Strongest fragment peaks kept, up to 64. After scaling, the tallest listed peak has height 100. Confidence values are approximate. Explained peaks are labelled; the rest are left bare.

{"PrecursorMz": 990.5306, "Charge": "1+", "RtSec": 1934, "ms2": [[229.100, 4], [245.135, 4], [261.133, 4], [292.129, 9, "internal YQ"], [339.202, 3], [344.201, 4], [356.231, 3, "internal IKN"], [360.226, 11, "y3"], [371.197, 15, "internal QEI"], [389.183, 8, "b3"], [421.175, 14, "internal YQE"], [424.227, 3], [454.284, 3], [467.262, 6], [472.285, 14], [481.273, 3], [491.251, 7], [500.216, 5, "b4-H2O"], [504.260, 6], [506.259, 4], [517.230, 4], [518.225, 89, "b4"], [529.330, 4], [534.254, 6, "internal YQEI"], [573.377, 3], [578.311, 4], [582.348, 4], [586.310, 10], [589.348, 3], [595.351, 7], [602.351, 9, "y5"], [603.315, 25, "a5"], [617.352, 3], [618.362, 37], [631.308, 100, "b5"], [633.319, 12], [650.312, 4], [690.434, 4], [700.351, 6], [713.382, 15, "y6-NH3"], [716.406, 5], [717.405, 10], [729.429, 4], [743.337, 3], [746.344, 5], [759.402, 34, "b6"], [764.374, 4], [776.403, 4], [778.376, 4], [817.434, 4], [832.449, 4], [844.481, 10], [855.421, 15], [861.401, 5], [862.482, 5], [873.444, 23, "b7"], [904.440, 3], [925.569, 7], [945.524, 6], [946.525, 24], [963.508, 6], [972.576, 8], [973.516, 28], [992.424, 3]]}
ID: PYQEIKNV
Confidence in the match: secure, 99%
Modified residues: none | Chemical formula: C45H71N11O14 | Precursor error: +5.2 ppm | Matched intensity: 52% | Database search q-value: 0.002 | Source protein: Protein diaphanous homolog 1 (DIAPH1, O60610) | Protein's organism: Homo sapiens

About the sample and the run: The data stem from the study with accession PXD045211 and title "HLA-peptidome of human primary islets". The sample analysed here came from Homo sapiens. Keep in mind that nobody digested this sample with a protease before measuring it. Spectra were acquired on timsTOF SCP.